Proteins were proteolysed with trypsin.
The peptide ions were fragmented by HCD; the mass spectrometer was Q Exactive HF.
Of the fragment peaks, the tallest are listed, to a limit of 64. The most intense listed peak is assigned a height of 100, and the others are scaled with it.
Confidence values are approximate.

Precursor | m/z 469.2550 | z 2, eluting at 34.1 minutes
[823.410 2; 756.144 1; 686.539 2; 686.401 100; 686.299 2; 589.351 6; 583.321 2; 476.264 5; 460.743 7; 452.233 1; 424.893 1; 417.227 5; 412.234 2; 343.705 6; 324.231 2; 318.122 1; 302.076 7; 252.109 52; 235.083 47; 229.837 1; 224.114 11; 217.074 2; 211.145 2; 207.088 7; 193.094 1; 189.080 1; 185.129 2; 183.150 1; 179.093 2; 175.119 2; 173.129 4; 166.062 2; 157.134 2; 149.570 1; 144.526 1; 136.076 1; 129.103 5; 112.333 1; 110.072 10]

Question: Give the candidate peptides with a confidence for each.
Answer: NHPIIMGR, confident, 99%

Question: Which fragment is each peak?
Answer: 110.072: immonium H | 175.119: y1 | 183.150: int(PI-CO) | 211.145: int(PI) | 224.114: a2 | 235.083: b2-NH3 | 252.109: b2 | 324.231: int(PII) | 343.705: y6++ | 412.234: y7++ | 460.743: p-NH3++ | 476.264: y4 | 589.351: y5 | 686.401: y6

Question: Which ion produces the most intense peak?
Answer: What appears at m/z 686.401 is y6, namely the last 6 residues (PIIMGR), charge 1+.